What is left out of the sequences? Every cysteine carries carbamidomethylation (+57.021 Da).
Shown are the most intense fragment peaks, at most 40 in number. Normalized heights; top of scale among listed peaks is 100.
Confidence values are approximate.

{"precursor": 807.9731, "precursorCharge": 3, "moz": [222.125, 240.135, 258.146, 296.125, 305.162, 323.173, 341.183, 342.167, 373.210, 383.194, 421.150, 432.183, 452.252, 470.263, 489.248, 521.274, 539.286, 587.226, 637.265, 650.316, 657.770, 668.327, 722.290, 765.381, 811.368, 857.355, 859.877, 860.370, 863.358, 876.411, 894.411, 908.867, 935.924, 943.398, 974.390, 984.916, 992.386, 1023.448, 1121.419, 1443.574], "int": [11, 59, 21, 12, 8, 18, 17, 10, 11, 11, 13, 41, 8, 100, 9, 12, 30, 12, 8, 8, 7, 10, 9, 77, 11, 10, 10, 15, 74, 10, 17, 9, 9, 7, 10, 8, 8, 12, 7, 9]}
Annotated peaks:
373.21	y3 +PEK
470.26	y4 +P
637.27	y5 +S[+79.9663]
863.36	y7 +PE
432.18	y7++
258.15	b2 +EK
452.25	y4-H2O
539.29	y5-H3PO4
668.33	y6-H3PO4
765.38	y7-H3PO4
383.19	y7-H3PO4++
974.39	y8-H2O
811.37	y14-H3PO4++
943.40	y16-H3PO4++
240.14	b2-H2O
341.18	b3-H3PO4
421.15	b3-H2O
Possible sequences:
- EKT[+79.9663]PS[+79.9663]PKEEDEEPES[+79.9663]PPEK, 0.99
Elemental formula: C92H147N22O48P3; Calculated mass: 2420.8951 Da; Error: +1.0 ppm; Intensity explained: 68%; Neutral mass: 2420.897 Da; Order taken from the database: E1-K2, T3-E12, P13-E14, P17-K19

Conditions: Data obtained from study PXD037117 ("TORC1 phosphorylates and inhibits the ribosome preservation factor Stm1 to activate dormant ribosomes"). The study covers Saccharomyces cerevisiae and Homo sapiens. Acquisition was done on Orbitrap Fusion Lumos.